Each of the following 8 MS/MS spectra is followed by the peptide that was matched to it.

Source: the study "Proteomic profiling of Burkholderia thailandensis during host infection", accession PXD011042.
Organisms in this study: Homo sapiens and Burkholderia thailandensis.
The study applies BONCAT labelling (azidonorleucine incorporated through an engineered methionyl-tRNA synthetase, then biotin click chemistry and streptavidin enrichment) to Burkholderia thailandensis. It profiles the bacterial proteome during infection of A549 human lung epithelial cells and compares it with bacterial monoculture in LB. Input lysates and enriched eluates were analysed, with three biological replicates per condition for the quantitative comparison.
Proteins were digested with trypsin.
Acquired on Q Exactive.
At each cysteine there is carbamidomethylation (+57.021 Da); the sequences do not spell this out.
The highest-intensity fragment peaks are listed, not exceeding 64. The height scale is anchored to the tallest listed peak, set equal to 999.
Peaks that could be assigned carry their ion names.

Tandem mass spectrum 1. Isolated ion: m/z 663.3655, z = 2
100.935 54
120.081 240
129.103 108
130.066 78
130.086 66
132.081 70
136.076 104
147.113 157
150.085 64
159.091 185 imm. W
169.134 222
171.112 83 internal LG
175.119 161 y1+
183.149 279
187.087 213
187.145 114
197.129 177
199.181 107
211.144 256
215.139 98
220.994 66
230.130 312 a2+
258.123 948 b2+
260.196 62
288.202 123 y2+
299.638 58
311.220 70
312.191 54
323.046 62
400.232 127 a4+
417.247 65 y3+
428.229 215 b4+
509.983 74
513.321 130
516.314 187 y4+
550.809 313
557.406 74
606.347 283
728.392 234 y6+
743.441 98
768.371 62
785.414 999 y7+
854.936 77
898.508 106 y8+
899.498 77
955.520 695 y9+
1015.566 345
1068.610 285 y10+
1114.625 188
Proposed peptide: AWLGIGPDVELR [almost certain]
Formula: C61H96N16O17
Bond coverage: 9 of 11
Taxon: Burkholderia thailandensis

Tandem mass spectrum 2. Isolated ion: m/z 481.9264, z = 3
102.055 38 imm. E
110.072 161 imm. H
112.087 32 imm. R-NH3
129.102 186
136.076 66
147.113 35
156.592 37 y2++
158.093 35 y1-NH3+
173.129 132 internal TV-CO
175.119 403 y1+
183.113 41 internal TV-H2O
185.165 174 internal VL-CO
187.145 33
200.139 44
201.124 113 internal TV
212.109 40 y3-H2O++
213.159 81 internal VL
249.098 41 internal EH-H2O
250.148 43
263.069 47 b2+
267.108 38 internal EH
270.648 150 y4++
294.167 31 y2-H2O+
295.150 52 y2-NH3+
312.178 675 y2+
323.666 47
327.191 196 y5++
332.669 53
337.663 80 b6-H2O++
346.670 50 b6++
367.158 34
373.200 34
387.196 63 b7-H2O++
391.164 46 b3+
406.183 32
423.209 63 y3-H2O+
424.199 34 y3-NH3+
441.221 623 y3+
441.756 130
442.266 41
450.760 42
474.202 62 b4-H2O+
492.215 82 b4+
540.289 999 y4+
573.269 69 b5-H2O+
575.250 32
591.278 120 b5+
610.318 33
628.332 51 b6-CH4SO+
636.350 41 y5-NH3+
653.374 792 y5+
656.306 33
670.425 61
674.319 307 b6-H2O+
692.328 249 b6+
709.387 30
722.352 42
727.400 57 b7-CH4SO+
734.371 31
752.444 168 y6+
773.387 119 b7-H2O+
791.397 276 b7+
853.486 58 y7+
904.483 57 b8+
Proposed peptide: M(+15.99)DKTVTVLVEHR [almost certain]
Formula: C61H106N18O20S
Bond coverage: 10 of 11
Taxon: Burkholderia thailandensis

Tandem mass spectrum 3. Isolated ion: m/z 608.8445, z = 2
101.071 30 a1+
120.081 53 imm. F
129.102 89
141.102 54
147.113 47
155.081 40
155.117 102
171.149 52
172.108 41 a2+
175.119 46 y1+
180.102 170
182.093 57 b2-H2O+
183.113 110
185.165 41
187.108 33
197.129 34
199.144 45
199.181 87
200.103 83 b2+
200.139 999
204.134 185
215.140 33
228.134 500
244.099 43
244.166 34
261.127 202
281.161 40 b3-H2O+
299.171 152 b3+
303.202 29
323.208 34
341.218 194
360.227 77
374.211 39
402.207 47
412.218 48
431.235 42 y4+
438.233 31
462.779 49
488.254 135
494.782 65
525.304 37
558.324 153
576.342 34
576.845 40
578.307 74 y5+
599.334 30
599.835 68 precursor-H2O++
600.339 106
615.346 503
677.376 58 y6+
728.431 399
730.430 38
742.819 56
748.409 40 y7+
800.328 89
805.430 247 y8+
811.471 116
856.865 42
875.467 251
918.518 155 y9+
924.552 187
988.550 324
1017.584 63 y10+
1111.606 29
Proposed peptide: QAVIGAVFAQGR [almost certain]
Formula: C54H89N17O15
Bond coverage: 8 of 11
Taxon: Burkholderia thailandensis
Likely co-fragmented peptide: NILM(+15.99)IGPTGVGK, 2+, precursor 608.34. Ions: 147.113 y1+; 204.134 y2+; 228.134 b2+; 303.202 y3+; 341.218 b3+; 360.227 y4+; 488.254 b4+; 558.324 y6+; 615.346 y7+; 728.431 y8+; 875.467 y9+; 988.550 y10+

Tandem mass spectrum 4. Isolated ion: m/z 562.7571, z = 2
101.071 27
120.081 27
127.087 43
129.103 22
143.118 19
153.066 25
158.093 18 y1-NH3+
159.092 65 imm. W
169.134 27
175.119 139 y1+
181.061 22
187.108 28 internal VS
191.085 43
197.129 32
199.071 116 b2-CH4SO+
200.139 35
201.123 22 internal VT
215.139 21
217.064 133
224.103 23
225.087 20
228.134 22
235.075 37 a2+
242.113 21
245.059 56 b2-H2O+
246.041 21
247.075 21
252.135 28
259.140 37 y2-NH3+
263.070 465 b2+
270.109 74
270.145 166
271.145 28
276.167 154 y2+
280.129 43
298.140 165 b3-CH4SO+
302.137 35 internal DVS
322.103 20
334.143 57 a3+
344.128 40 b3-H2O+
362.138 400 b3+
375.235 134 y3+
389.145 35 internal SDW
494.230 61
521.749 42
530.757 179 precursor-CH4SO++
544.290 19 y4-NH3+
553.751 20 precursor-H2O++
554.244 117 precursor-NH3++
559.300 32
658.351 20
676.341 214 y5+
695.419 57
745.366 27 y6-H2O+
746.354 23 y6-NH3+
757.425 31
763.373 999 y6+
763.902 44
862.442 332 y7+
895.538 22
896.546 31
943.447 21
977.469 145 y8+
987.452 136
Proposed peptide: M(+15.99)DVSDWVTR [almost certain]
Formula: C47H73N13O17S
Bond coverage: 7 of 8
Taxon: Burkholderia thailandensis

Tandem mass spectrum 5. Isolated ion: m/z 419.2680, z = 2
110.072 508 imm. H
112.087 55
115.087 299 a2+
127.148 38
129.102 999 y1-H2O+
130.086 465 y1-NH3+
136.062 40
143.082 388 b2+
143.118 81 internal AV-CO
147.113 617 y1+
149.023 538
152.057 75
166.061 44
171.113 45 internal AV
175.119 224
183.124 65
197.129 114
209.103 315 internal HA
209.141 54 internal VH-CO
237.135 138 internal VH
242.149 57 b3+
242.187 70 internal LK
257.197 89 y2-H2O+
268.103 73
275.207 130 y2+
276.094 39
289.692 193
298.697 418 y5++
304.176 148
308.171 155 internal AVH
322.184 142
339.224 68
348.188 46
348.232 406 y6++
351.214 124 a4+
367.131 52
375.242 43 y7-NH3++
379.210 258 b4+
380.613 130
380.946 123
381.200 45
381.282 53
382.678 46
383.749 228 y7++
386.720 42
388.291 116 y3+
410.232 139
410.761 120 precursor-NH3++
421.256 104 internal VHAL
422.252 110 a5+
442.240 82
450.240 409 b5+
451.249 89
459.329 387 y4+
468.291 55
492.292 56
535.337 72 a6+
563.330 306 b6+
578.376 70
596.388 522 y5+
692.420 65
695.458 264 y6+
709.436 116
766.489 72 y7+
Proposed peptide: AAVHALKK [almost certain]
Formula: C38H68N12O9
Bond coverage: 7 of 7
Taxon: Burkholderia thailandensis

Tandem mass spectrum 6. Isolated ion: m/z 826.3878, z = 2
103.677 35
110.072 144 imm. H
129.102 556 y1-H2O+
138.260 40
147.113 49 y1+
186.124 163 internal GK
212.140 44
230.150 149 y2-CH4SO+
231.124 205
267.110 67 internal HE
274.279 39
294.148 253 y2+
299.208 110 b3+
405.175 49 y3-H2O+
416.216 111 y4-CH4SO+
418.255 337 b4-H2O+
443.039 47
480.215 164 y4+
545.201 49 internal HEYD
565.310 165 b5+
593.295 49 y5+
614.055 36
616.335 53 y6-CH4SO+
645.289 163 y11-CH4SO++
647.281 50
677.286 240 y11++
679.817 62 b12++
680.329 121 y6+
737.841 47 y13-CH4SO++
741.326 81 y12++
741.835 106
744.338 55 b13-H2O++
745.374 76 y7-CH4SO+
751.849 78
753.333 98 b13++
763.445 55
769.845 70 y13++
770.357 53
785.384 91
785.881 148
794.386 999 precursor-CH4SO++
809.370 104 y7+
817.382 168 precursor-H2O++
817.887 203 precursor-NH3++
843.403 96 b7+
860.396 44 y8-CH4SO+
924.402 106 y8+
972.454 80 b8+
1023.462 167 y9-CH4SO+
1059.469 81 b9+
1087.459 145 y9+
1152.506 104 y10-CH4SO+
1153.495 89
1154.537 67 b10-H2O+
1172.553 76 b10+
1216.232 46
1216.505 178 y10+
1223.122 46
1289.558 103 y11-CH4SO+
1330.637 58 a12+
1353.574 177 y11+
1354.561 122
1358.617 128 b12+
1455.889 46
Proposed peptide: LGKHEYDESIGEM(+15.99)K [almost certain]
Formula: C70H110N18O26S
Bond coverage: 12 of 13
Taxon: Burkholderia thailandensis

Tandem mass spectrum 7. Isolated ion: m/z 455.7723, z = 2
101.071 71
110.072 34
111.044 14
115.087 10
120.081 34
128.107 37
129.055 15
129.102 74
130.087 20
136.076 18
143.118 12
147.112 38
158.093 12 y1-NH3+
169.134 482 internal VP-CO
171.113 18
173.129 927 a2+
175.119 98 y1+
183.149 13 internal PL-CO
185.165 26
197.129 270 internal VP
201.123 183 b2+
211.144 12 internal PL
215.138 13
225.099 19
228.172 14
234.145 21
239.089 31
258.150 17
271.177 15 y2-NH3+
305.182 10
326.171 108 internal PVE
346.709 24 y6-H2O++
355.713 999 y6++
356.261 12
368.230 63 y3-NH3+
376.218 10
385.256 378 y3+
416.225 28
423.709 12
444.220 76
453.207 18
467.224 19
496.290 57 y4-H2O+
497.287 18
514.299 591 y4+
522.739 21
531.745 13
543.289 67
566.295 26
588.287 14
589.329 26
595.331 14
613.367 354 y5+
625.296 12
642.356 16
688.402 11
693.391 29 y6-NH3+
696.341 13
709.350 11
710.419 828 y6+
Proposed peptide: TVPVEPLR [almost certain]
Formula: C41H71N11O12
Bond coverage: 5 of 7
Taxon: Burkholderia thailandensis

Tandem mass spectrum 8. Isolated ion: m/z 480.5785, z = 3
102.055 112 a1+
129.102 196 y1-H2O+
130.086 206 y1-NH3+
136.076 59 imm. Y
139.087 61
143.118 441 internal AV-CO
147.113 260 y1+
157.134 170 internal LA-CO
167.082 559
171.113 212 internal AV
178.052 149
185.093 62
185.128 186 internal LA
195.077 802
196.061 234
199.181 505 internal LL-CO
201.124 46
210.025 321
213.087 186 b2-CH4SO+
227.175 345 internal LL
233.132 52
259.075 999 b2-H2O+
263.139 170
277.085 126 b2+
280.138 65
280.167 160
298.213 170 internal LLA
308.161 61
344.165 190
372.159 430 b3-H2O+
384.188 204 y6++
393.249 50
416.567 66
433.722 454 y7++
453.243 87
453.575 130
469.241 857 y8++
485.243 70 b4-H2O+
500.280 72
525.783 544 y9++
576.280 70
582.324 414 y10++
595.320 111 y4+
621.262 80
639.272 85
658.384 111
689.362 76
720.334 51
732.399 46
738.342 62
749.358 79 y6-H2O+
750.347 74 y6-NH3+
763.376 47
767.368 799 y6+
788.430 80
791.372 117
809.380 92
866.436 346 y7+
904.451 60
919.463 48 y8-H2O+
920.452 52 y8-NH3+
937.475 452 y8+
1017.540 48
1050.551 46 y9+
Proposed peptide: EM(+15.99)LLAVGDRYEK [almost certain]
Formula: C62H102N16O21S
Bond coverage: 7 of 11
Taxon: Burkholderia thailandensis